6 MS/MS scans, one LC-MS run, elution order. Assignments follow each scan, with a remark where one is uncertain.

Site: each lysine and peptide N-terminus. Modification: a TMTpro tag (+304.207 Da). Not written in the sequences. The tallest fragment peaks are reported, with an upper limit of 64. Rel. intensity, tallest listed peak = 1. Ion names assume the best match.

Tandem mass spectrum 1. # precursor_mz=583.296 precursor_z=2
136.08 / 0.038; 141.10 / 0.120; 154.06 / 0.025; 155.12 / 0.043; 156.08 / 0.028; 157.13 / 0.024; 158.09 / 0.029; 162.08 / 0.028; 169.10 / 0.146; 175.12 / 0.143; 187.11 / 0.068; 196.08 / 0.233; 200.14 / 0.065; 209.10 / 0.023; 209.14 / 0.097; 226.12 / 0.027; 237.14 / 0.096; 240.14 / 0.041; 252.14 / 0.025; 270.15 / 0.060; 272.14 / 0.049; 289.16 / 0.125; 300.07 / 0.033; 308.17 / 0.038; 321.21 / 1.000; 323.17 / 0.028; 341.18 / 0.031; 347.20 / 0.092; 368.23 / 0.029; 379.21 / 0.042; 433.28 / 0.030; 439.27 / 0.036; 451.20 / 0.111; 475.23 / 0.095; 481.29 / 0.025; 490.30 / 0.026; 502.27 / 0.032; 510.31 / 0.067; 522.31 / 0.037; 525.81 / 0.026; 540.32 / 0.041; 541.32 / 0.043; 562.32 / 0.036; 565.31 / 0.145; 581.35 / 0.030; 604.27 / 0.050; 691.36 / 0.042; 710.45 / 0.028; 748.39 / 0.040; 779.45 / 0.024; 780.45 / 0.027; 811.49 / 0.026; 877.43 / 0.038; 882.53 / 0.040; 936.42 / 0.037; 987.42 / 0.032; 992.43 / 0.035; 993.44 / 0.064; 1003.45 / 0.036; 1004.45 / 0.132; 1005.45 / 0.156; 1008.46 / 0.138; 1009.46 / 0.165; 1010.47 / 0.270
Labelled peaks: 175.12: y1 | 289.16: y2 | 475.23: y4 | 604.27: y5 | 433.28: b1 | 562.32: b2 | 691.36: b3 | 748.39: b4 | 877.43: b5 | 158.09: y1-17 | 272.14: y2-17
What it could be:
#1 QEEGENR [85%]
Modifications: only the fixed ones
Protein match: G-protein coupled receptor-associated protein LMBRD2 (Lmbrd2, Q8C561)
Observed mass: 1164.577 Da

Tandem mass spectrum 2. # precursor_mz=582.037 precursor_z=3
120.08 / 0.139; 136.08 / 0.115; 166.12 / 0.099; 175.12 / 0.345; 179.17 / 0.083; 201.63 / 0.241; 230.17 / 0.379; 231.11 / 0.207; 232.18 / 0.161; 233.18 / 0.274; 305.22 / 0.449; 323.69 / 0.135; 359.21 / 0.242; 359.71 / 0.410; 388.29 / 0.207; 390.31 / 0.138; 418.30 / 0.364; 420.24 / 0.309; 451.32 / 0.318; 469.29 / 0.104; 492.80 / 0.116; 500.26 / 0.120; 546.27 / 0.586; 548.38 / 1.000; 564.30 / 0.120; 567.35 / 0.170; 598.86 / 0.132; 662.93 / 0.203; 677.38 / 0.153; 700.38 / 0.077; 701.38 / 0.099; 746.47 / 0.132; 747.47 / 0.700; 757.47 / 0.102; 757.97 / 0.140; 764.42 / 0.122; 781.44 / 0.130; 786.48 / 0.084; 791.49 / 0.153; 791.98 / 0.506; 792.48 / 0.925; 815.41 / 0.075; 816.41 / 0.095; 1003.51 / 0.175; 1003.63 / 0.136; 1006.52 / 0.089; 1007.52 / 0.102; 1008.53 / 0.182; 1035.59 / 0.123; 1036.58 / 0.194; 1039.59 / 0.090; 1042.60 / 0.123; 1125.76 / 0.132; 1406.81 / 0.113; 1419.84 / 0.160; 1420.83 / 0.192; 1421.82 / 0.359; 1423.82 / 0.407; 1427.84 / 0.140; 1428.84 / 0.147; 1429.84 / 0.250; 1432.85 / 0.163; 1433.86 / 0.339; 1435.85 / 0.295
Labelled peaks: 451.32: y1 | 548.38: y2 | 662.93: y7(2+) | 420.24: b1 | 564.30: b3 | 677.38: b4 | 764.42: b5 | 598.86: b6(2+) | 305.22: tag ion
What it could be:
#1 DGSLSKPK [85%]
Modifications: only the fixed ones
Protein match: WD repeat and coiled-coil-containing protein (Wdcp, A0A1Y7VJP4)
Observed mass: 1743.089 Da

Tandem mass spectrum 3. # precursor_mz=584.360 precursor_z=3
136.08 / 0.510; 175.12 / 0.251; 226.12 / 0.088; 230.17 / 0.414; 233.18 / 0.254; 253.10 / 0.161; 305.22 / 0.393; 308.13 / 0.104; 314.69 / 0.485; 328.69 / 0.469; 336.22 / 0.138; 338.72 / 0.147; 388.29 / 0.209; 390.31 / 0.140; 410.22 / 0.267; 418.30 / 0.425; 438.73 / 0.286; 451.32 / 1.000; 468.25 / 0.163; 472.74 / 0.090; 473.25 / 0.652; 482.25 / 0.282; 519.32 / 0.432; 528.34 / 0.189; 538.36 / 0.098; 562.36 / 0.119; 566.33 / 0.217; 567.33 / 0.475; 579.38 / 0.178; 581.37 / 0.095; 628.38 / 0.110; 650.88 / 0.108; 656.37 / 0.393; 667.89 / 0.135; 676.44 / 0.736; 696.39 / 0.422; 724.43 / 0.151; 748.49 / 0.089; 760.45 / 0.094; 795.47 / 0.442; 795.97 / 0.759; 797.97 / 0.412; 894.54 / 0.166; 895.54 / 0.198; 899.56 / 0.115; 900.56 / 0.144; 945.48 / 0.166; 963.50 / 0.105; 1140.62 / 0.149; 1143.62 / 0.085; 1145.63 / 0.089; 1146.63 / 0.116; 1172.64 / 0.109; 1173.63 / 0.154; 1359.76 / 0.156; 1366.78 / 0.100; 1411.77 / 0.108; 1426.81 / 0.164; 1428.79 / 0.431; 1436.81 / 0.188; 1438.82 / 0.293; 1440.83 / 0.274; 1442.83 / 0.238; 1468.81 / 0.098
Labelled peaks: nothing assigned
What it could be: unknown
Observed mass: 1750.058 Da

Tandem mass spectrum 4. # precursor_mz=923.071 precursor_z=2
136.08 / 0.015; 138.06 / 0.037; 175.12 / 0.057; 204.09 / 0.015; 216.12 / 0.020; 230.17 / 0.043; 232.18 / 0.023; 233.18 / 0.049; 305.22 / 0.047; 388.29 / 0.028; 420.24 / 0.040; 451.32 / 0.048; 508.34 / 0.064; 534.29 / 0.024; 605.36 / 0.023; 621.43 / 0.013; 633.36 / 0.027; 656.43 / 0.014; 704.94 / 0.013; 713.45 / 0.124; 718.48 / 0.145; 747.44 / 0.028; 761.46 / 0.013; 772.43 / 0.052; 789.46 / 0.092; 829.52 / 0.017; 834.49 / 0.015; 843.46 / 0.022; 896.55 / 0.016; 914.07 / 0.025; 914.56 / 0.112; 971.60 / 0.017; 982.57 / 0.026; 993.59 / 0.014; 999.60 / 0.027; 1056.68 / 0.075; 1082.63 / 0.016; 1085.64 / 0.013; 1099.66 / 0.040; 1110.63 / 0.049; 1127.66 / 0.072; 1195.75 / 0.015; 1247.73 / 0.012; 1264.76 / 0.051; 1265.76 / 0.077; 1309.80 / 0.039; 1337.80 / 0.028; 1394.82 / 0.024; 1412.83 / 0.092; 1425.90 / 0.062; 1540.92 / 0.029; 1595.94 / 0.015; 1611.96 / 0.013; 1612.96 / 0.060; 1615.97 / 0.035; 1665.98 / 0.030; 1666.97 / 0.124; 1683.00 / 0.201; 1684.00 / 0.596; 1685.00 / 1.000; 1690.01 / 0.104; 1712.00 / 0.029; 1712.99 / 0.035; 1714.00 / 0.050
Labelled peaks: 451.32: y1 | 508.34: y2 | 621.43: y3 | 718.48: y4 | 1056.68: y7 | 656.43: y9(2+) | 1425.90: y10 | 713.45: y10(2+) | 420.24: b1 | 534.29: b2 | 633.36: b3 | 789.46: b4 | 999.60: b6 | 1127.66: b7 | 1337.80: b9 | 1394.82: b10 | 829.52: y5-17 | 1195.75: y8-17 | 704.94: y10-17(2+) | 772.43: b4-17 | 982.57: b6-17 | 1110.63: b7-17 | 605.36: a3 | 761.46: a4 | 971.60: a6 | 1099.66: a7 | 1309.80: a9 | 914.07: precursor-18(2+) | 914.56: precursor-17(2+) | 305.22: tag ion
What it could be:
#1 DNVRPLQPLGK [99%]
Modifications: only the fixed ones
Protein match: Carbonic anhydrase 4 (Ca4, Q64444)
Observed mass: 1844.127 Da

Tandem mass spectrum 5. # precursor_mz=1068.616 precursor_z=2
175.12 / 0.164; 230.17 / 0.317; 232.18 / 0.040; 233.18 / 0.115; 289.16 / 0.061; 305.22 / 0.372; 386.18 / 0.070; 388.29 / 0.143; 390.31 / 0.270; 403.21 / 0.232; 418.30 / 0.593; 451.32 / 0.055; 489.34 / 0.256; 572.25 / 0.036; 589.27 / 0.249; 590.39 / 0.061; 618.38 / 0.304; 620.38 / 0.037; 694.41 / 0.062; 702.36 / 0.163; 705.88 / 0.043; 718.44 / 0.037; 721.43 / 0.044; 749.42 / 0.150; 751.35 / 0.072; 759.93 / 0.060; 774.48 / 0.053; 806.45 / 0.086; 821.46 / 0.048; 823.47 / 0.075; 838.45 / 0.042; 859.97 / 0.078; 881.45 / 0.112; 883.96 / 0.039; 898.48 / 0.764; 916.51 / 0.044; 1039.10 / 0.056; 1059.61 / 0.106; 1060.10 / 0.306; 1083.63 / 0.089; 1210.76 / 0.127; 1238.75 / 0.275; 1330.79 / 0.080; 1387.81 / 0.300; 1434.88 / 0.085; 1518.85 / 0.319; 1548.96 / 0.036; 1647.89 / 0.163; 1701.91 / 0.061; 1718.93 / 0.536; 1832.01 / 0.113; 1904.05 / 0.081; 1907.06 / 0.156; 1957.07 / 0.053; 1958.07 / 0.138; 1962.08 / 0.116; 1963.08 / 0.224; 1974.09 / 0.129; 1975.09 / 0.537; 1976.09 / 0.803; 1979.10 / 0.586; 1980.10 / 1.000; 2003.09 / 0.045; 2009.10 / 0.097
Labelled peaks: 175.12: y1 | 289.16: y2 | 403.21: y3 | 589.27: y5 | 702.36: y6 | 898.48: y8 | 1330.79: y9 | 1387.81: y10 | 694.41: y10(2+) | 1518.85: y11 | 759.93: y11(2+) | 1647.89: y12 | 1718.93: y13 | 859.97: y13(2+) | 418.30: b1 | 489.34: b2 | 618.38: b3 | 749.42: b4 | 806.45: b5 | 1238.75: b6 | 1434.88: b8 | 774.48: b9(2+) | 386.18: y3-17 | 572.25: y5-17 | 881.45: y8-17 | 1701.91: y13-17 | 390.31: a1 | 590.39: a3 | 721.43: a4 | 1210.76: a6 | 1059.61: precursor-18(2+) | 1060.10: precursor-17(2+) | 305.22: tag ion
What it could be:
#1 IAEMGKPVLGENNR [99%]
Modifications: only the fixed ones
Observed mass: 2135.217 Da

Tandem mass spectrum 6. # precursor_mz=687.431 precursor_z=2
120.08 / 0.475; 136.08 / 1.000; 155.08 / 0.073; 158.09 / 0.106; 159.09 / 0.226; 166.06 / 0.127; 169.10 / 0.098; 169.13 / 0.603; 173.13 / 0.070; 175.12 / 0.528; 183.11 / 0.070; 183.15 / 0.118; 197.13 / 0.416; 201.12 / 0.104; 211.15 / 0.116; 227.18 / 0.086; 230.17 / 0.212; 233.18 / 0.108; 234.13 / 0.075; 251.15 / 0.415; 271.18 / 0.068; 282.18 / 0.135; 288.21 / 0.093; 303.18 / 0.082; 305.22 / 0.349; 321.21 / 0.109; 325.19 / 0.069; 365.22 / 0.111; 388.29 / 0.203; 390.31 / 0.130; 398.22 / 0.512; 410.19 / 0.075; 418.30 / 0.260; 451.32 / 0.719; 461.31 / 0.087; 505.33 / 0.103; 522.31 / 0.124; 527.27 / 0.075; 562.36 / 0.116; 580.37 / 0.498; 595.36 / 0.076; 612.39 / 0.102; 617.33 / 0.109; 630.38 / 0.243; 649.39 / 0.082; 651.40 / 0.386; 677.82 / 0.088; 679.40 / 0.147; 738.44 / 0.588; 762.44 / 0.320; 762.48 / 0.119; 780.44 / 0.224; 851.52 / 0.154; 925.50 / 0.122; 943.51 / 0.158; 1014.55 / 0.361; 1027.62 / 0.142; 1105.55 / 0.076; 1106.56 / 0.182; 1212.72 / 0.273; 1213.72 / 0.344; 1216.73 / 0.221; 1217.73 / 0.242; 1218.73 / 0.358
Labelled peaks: 175.12: y1 | 288.21: y2 | 612.39: y5 | 562.36: b3 | 649.39: b4 | 762.48: b5 | 158.09: y1-17 | 271.18: y2-17 | 595.36: y5-17 | 305.22: tag ion
What it could be:
#1 GISSIPINLR [75%]
Observed mass: 1372.847 Da

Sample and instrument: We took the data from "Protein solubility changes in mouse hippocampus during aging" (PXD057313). Sample: Mus musculus. The study examines how protein solubility changes in the mouse hippocampus during aging, profiling soluble and insoluble protein fractions. Samples from different ages and fractions were labelled with 18-plex TMT, pooled, and fractionated by basic pH reverse phase chromatography, so each run holds all conditions. Sample conditions: run type: fraction series; material: hippocampus; fraction: 9. Digest: trypsin. MS/MS on Orbitrap Exploris 480, fragmentation by HCD.